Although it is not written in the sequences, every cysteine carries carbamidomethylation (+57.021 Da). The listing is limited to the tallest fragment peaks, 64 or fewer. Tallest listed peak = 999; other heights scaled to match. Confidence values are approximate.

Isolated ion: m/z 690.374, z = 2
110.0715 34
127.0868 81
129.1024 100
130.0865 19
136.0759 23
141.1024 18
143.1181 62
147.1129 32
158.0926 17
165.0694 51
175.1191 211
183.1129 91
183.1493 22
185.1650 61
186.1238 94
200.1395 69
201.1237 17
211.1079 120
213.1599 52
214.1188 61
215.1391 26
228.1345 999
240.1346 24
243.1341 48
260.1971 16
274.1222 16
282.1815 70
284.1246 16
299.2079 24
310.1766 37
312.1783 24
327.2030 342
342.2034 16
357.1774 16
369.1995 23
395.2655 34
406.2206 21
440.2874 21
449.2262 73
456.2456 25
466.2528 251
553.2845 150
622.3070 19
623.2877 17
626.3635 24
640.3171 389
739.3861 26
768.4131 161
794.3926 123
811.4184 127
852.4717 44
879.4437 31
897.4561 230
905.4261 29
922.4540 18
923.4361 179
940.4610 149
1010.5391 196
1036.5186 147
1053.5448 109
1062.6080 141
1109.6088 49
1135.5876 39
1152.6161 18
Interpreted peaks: 175.1191 = y1 +R | 312.1783 = y2 +H | 369.1995 = y3 +G | 466.2528 = y4 +P | 553.2845 = y5 +S | 640.3171 = y6 +S | 811.4184 = y7 +K(carb) | 940.4610 = y8 +E | 1053.5448 = y9 +L | 1152.6161 = y10 +V | 228.1345 = b2 +LN | 327.2030 = b3 +V | 440.2874 = b4 +L | 158.0926 = y1-NH3 | 449.2262 = y4-NH3 | 622.3070 = y6-H2O | 623.2877 = y6-NH3 | 794.3926 = y7-NH3 | 922.4540 = y8-H2O | 923.4361 = y8-NH3 | 1036.5186 = y9-NH3 | 1135.5876 = y10-NH3 | 211.1079 = b2-NH3 | 310.1766 = b3-NH3 | 200.1395 = a2 | 299.2079 = a3 | 185.1650 = int. VL-CO | 186.1238 = int. NV-CO | 213.1599 = int. VL | 214.1188 = int. NV | 215.1391 = int. LE-CO | 243.1341 = int. LE | 342.2034 = int. VLE | 456.2456 = int. NVLE | 110.0715 = H immonium
Putative peptide: LNVLEK(carb)SSPGHR
Posterior probability: 99%
Molecular formula: C58H98N20O19; Calculated mass: 1378.7317 Da; Bond coverage: 10 of 11; Protein: Elongation factor 1-delta (EEF1D, P29692); Taxon: Homo sapiens; Neutral mass: 1378.733 Da; Order not fixed by the main ion series: L1-N2

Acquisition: Source species: Homo sapiens. Protein digestion was performed with trypsin. Spectra were acquired by HCD fragmentation.